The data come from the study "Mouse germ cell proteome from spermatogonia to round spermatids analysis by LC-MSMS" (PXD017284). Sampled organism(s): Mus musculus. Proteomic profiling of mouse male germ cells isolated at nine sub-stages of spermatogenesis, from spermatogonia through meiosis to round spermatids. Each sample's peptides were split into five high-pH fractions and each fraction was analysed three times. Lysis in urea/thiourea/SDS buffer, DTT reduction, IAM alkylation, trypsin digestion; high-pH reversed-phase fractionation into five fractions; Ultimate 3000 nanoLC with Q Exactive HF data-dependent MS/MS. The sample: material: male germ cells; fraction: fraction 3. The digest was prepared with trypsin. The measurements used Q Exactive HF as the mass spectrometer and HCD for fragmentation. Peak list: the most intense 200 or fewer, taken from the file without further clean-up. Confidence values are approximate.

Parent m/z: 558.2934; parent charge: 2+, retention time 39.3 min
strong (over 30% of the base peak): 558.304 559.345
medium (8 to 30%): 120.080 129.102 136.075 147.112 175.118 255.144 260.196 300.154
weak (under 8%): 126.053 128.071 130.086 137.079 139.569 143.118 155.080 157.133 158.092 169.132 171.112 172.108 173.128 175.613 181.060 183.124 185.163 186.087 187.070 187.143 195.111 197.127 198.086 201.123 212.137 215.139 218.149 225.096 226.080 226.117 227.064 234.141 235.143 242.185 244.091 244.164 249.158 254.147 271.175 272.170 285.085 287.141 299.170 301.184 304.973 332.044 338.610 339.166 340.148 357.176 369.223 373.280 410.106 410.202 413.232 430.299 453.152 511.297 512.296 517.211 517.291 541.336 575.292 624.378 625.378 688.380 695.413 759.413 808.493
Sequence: QDLALGM(ox)PVR (prob. 98%)
Monoisotopic mass: 1114.5805 Da
Precursor mass error: -7.4 ppm
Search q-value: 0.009
Measured neutral mass: 1114.572 Da
Stretches of unproven order: Q1-D2, G6-V9
Fragment annotation: y1 = 175.118, y5 = 575.292, y6 = 688.380, y7 = 759.413, b2 = 244.091, b3 = 357.176, y1-NH3 = 158.092, y5-CH4SO = 511.297, y6-CH4SO = 624.378, y7-CH4SO = 695.413, b2-H2O = 226.080, b2-NH3 = 227.064, b3-H2O = 339.166, b3-NH3 = 340.148, b4-H2O = 410.202, DLA internal = 300.154, y5-CH4SO M+1 = 512.296, y6-CH4SO M+1 = 625.378